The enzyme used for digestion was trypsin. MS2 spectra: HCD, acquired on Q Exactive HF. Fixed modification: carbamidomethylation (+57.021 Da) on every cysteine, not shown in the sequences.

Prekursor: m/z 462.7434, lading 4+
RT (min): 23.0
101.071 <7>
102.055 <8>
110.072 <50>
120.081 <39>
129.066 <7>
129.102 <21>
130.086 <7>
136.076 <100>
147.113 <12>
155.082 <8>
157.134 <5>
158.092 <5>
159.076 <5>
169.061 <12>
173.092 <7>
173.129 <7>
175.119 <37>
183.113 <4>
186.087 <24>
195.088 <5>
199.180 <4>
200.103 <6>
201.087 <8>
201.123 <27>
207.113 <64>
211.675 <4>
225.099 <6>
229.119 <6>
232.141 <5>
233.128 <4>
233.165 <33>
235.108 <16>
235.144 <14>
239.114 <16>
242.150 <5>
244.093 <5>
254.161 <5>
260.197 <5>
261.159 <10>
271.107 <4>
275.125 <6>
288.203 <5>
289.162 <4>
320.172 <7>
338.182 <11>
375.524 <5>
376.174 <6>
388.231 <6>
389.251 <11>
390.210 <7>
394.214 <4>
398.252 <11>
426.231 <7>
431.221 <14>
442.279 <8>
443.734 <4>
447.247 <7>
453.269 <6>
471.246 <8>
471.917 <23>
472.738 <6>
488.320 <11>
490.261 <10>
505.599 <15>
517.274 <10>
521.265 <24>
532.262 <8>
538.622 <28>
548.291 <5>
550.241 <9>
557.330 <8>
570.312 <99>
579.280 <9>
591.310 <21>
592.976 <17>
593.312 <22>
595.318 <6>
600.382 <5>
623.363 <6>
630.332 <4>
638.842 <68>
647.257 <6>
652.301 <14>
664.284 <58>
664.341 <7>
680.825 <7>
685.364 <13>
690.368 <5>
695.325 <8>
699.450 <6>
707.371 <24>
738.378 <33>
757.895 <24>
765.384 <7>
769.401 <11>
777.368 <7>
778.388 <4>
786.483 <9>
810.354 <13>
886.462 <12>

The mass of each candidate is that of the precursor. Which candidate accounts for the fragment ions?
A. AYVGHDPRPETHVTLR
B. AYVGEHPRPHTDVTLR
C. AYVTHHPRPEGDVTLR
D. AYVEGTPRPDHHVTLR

Answer: C, AYVTHHPRPEGDVTLR.

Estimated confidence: 0.99
Fragment ions: E immonium 102.055, H immonium 110.072, Y immonium 136.076, y1-NH3 158.092, VT-CO internal 173.129, y1 175.119, VT-H2O internal 183.113, VT internal 201.123, a2 207.113, b2 235.108, TH internal 239.114, PR internal 254.161, HH internal 275.125, y2 288.203, VTH-H2O internal 320.172, VTH internal 338.182, THH internal 376.174, y3 389.251, y11^3+ 426.231, y8^2+ 443.734, y12^3+ 471.917, y4 488.320, y13^3+ 505.599, y14^3+ 538.622, y10^2+ 570.312, y15^3+ 592.976, y15^3+ isotope 593.312, y11-NH3^2+ 630.332, y11^2+ 638.842, PRPEGD internal 652.301, b12^2+ 680.825, y12^2+ 707.371, y13^2+ 757.895, y8 886.462